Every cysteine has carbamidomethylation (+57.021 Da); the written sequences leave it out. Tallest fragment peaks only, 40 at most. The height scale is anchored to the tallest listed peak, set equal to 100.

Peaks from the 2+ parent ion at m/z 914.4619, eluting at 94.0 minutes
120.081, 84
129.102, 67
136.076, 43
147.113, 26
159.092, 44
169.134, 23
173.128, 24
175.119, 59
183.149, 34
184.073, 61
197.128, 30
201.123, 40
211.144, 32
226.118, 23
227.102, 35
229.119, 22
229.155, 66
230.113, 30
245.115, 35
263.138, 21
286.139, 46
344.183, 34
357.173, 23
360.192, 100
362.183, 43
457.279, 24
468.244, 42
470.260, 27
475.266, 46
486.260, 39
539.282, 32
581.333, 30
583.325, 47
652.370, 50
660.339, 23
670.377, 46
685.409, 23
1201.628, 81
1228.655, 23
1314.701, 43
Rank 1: unknown

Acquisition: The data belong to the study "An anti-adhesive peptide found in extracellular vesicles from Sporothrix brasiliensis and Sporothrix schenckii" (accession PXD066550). This sample is of Sporothrix sp. origin. Proteins were cut into peptides with trypsin. Instrument and fragmentation method: Orbitrap Exploris 480, HCD.